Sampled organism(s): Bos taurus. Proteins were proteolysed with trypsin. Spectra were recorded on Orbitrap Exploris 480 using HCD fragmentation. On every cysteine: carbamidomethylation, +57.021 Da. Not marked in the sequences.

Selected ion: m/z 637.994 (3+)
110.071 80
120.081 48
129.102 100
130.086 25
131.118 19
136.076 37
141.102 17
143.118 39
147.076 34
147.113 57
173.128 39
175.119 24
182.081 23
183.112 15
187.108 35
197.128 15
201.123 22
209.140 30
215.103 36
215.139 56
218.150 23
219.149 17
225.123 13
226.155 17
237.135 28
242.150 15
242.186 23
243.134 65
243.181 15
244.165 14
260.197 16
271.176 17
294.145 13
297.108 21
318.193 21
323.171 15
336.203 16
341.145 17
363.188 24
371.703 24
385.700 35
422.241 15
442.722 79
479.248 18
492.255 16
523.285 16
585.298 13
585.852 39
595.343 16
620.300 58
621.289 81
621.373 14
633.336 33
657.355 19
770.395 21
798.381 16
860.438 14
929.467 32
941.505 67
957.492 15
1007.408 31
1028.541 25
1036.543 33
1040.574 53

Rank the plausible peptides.
SRELFHNVGQSPQDVAK
Estimated confidence: 0.99

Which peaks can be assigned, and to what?
110.071 immonium H; 120.081 immonium F; 129.102 y1-H2O; 130.086 y1-NH3; 147.113 y1; 201.123 y2-NH3; 218.150 y2; 341.145 internal-PQD; 385.700 b6^2; 442.722 b7^2; 492.255 b8^2; 633.336 b5; 657.355 y6; 770.395 b6; 798.381 b14^2; 929.467 y9; 1028.541 y10